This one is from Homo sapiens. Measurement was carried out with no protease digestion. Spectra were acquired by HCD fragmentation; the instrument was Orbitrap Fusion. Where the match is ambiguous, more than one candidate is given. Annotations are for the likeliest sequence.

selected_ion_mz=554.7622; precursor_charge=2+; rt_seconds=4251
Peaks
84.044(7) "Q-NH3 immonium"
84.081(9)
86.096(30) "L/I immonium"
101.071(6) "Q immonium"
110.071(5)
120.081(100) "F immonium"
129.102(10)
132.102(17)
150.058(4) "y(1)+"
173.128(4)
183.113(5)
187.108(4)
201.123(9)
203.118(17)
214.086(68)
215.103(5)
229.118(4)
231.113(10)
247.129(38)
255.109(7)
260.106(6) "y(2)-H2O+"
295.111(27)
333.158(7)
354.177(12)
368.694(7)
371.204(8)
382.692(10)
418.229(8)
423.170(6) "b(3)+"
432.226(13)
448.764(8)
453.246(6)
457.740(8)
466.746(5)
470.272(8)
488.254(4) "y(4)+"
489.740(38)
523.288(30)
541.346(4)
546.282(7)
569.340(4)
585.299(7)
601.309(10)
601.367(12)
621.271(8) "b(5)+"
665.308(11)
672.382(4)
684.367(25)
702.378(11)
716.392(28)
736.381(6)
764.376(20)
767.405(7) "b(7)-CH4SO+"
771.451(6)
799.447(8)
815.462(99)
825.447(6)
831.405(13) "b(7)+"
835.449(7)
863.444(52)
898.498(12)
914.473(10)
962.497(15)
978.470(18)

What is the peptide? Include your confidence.
FQM[Oxidation]PTPIQM (0.95)
Looks chimeric with: FM[Oxidation]VDRVVDL, charge 2, m/z 555.29; its peaks: y(1)+ 132.102 | y(2)+ 247.129 | b(2)+ 295.111 | y(5)+ 601.367 | b(5)+ 665.308 | y(6)+ 716.392 | b(6)+ 764.376 | y(7)+ 815.462 | b(7)+ 863.444 | y(8)+ 962.497 | b(8)+ 978.470